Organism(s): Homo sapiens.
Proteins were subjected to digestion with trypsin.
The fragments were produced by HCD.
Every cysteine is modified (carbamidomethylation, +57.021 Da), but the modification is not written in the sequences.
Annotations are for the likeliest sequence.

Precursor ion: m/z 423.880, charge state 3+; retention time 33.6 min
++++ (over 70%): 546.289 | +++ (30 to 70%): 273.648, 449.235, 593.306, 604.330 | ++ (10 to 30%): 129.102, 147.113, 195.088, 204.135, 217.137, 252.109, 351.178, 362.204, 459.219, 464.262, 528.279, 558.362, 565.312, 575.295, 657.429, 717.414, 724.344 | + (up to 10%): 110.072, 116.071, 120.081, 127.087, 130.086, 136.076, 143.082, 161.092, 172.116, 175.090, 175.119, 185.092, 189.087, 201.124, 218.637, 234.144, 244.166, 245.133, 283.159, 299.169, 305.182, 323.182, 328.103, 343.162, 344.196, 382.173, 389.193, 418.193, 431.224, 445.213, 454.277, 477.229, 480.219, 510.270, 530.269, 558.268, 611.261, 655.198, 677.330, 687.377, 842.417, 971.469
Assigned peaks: 147.113 -> y1 +K, 204.135 -> y2 +G, 305.182 -> y3 +T, 362.204 -> y4 +G, 449.235 -> y5 +S, 546.289 -> y6 +P, 273.648 -> y6++, 677.330 -> y7 +M, 195.088 -> b2 +GH, 252.109 -> b3 +G, 351.178 -> b4 +V, 464.262 -> b5 +L, 593.306 -> b6 +E, 724.344 -> b7 +M, 129.102 -> y1-H2O, 130.086 -> y1-NH3, 344.196 -> y4-H2O, 431.224 -> y5-H2O, 528.279 -> y6-H2O, 575.295 -> b6-H2O, 323.182 -> a4, 565.312 -> a6, 185.092 -> PS internal, 343.162 -> PSGT internal, 110.072 -> H immonium
Plausible peptides: {"GHGVLEMPSGTGK": "99%"}
PTMs: none | Calculated mass: 1268.6183 Da | Intensity explained: 60% | Protein: General transcription and DNA repair factor IIH helicase subunit XPD (ERCC2, P18074) | Protein positions: 36-48 | Species: Homo sapiens | Neutral mass: 1268.618 Da | Residues whose order the peaks leave open: G1-H2